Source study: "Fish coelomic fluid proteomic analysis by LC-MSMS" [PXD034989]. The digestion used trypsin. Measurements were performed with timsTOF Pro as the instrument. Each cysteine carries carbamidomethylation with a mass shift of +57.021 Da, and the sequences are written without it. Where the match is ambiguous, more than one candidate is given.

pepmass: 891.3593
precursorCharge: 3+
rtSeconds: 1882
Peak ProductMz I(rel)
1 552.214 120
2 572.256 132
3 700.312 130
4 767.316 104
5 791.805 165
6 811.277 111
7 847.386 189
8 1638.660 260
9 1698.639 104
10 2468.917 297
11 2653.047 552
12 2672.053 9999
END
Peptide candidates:
* DGSDEKECLSACETDQFQCAHGK, fairly confident
PTMs: only the fixed ones
Matched intensity: 94%
Measured neutral mass: 2671.056 Da
Residues the ladder does not order: D1-L9, S10-T14, D15-Q16, C19-H21, G22-K23
Fragment matches:
m/z 552.214: b(10)-H2O++
m/z 572.256: y(5)
m/z 700.312: y(6)
m/z 767.316: y(13)-H2O++
m/z 791.805: b(14)++
m/z 847.386: y(7)
m/z 1638.660: y(14)
m/z 2468.917: b(21)
m/z 2672.053: p